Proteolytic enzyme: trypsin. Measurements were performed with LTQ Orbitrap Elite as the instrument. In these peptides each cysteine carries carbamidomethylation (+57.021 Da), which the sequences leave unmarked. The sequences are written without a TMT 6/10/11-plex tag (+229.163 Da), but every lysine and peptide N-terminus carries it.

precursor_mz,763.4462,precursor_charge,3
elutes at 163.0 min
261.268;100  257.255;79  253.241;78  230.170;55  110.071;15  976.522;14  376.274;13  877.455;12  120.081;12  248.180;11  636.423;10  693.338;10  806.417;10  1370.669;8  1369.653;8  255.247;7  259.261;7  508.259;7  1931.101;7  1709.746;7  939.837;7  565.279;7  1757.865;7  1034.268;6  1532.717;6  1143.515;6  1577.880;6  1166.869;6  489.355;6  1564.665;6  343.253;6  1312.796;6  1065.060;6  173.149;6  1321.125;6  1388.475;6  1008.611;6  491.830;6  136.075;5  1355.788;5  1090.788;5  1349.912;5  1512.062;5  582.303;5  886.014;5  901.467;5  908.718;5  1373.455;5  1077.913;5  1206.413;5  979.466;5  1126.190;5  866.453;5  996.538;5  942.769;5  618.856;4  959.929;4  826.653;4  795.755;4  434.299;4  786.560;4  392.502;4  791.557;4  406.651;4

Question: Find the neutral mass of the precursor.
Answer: 2287.317 Da, calculated as (m/z − 1.00728) × 3.

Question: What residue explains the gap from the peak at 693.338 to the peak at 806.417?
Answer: For a gap of 113.079, the match is leucine or isoleucine (L/I), with residue mass 113.084.

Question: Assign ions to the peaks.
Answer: 376.27: y1 | 489.36: y2 | 636.42: y3 | 1312.80: y7 | 508.26: b2 | 565.28: b3 | 693.34: b4 | 806.42: b5 | 877.46: b6 | 976.52: b7 | 120.08: immonium F | 136.08: immonium Y | 230.17: whole tag

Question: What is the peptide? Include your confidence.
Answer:
1) YDGQIAVFGKDFIK (secure)

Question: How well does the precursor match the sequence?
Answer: With a calculated m/z of 763.4468, the error comes to -0.8 ppm.

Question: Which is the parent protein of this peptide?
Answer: E1 ubiquitin-activating enzyme (MGAL_10B049942, A0A8B6GA17), residues 441 to 454.

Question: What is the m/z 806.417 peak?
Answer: Peak m/z 806.417 -> b5: the first 5 residues (YDGQI), charge 1+.

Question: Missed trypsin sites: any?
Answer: Cleavage did not occur after K10; the total is 1.